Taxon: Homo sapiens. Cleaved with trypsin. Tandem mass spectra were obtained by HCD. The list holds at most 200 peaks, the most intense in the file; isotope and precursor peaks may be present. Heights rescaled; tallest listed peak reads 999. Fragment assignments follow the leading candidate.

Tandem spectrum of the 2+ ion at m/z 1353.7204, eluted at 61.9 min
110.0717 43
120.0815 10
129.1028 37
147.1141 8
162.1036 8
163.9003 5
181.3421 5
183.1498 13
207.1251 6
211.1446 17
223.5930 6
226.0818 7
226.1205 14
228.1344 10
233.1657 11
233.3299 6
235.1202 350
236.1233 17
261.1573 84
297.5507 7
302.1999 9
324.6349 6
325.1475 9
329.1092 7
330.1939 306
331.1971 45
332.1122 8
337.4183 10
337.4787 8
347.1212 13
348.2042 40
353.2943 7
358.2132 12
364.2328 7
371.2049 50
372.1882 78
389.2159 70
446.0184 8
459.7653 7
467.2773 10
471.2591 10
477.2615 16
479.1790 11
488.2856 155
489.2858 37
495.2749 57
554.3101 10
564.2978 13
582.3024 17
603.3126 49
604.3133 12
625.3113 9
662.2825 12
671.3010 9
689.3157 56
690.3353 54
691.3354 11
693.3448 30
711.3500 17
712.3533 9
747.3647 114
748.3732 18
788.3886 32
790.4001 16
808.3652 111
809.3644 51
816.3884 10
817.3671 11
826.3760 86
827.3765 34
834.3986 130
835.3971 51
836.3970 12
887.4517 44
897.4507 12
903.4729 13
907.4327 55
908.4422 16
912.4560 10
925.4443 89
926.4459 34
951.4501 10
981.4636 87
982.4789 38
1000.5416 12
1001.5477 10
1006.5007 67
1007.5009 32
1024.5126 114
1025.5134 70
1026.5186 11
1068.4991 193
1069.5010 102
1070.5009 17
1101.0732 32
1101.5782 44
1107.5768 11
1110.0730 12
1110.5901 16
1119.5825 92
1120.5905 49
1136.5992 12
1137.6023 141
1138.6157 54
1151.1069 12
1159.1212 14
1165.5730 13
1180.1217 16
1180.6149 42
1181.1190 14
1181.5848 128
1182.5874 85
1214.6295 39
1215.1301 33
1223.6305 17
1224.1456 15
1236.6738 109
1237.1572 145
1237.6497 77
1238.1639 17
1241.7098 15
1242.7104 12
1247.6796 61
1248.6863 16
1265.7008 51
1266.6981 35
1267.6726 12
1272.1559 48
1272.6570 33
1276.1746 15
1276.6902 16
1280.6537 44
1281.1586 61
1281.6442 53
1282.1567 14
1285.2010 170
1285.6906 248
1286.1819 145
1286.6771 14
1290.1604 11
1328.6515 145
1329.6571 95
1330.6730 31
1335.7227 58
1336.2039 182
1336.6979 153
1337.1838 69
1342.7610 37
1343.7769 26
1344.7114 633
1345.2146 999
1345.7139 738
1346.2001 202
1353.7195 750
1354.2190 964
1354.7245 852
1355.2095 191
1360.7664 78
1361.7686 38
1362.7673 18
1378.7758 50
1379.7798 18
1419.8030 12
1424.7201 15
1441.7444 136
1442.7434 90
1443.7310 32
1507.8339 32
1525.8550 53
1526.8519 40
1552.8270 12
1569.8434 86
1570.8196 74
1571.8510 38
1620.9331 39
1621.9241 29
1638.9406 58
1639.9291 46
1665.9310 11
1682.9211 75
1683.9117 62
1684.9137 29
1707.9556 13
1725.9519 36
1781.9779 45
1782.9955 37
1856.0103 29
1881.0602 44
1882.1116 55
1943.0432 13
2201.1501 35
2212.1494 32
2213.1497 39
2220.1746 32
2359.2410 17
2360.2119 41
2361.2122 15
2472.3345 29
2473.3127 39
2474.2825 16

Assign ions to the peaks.
1345.2146 parent-18^2 M+1 | 1354.2190 parent^2 M+1 | 1354.7245 parent^2 M+2 | 1353.7195 parent^2 | 1345.7139 parent-18^2 M+2 | 1344.7114 parent-18^2 | 235.1202 b2 | 330.1939 b3-18 | 1068.4991 y10 | 1285.2010 y23^2 | 488.2856 y4 | 1328.6515 y12 | 1137.6023 b10 | 1441.7444 y13 | 834.3986 y8 | 1181.5848 y11 | 1024.5126 b9 | 747.3647 y7 | 808.3652 b7-18 | 1236.6738 y22^2 | 1069.5010 y10 M+1 | 1329.6571 y12 M+1 | 1119.5825 b10-18 | 1442.7434 y13 M+1 | 925.4443 b8 | 981.4636 y9 | 826.3760 b7 | 1569.8434 y14 | 1182.5874 y11 M+1 | 261.1573 y2 | 372.1882 y3-17 | 1360.7664 b12-18 | 1682.9211 y15 | 389.2159 y3 | 1025.5134 b9 M+1 | 1006.5007 b9-18 | 1683.9117 y15 M+1 | 1281.1586 b23^2 M+1 | 1247.6796 b11-18 | 1638.9406 b14 | 495.2749 b4 | 689.3157 internal-PLFSED | 907.4327 b8-18 | 1138.6157 b10 M+1 | 690.3353 y6 | 1525.8550 b13 | 835.3971 y8 M+1 | 809.3644 b7-18 M+1 | 1265.7008 b11 | 371.2049 y3-18 | 1378.7758 b12 | 603.3126 y5 | 1120.5905 b10-18 M+1 | 1272.1559 b23-17^2 | 331.1971 b3-18 M+1 | 1781.9779 y16 | 1881.0602 y17 | 1280.6537 b23^2 | 1101.5782 b20-18^2 M+1 | 110.0717 immonium H | 1180.6149 y21^2 M+1 | 348.2042 b3 | 1526.8519 b13 M+1 | 1620.9331 b14-18 | 1214.6295 b22-18^2 | 2213.1497 y20 M+1 | 1361.7686 b12-18 M+1 | 129.1028 y1-18 | 1782.9955 y16 M+1 | 489.2858 y4 M+1 | 1725.9519 b15 | 1266.6981 b11 M+1 | 2201.1501 b20-18 | 926.4459 b8 M+1 | 827.3765 b7 M+1 | 1272.6570 b23-17^2 M+1 | 1215.1301 b22-18^2 M+1 | 1007.5009 b9-18 M+1 | 1101.0732 b20-18^2 | 1507.8339 b13-18 | 2212.1494 y20 | 693.3448 b6-18 | 1684.9137 y15 M+2 | 1856.0103 b16-17 | 2472.3345 y22 | 1621.9241 b14-18 M+1 | 1379.7798 b12 M+1 | 748.3732 y7 M+1 | 1362.7673 b12-18 M+2 | 1223.6305 b22^2 | 236.1233 b2 M+1 | 711.3500 b6 | 2359.2410 y21 | 1070.5009 y10 M+2 | 582.3024 b5 | 211.1446 internal-PL | 908.4422 b8-18 M+1 | 1248.6863 b11-18 M+1 | 1180.1217 y21^2 | 477.2615 b4-18 | 1276.1746 y23-18^2 | 1424.7201 y13-17 | 1181.1190 y21^2 M+2 | 183.1498 internal-PL-28 | 1707.9556 b15-18 | 564.2978 b5-18 | 347.1212 internal-SGSD | 1943.0432 b17-17 | 358.2132 internal-PLF | 836.3970 y8 M+2 | 1151.1069 b21-17^2 | 604.3133 y5 M+1 | 897.4507 a8 | 1000.5416 b18-17^2 | 1552.8270 y14-17 | 1110.0730 b20^2 | 1026.5186 b9 M+2 | 691.3354 y6 M+1 | 817.3671 y8-17 | 479.1790 internal-FSED | 120.0815 immonium F | 816.3884 y8-18 | 471.2591 y4-17 | 467.2773 a4 | 554.3101 a5 | 228.1344 internal-VQ | 712.3533 b6 M+1 | 332.1122 internal-SED | 147.1141 y1 | 207.1251 a2

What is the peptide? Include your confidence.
{"HPLFSEDVVLKLFLSFSGSDVQNK": 0.99}